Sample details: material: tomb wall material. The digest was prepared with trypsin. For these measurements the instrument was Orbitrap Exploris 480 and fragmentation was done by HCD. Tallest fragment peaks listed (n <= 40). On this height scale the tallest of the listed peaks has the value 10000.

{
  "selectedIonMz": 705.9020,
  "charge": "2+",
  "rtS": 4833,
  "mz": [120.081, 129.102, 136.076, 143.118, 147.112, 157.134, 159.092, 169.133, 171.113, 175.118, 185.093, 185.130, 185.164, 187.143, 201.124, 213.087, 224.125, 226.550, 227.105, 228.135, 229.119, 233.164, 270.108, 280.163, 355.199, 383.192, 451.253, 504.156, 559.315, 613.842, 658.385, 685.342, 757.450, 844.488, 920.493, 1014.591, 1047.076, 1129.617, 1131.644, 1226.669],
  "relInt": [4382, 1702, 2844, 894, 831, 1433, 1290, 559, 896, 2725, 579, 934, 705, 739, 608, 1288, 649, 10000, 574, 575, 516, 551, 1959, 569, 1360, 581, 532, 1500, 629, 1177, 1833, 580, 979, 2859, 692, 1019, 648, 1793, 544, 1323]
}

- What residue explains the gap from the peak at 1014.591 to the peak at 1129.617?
  The gap comes to 115.026. The residue that fits is aspartate (D), residue mass 115.027.

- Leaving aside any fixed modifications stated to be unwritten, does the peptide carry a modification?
  No, there is none to report.

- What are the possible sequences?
  ALPDGLSVVALAER
Confidence in the match: almost certain, 99%

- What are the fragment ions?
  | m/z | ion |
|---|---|
| 175.12 | y1 +R |
| 559.32 | y5 |
| 658.39 | y6 +V |
| 757.45 | y7 +V |
| 844.49 | y8 +S |
| 1014.59 | y10 +GL |
| 1129.62 | y11 +D |
| 1226.67 | y12 +P |
| 613.84 | y12++ |
| 185.13 | b2 +AL |
| 157.13 | a2 |
| 270.11 | internal PDG |
| 383.19 | internal LPDG |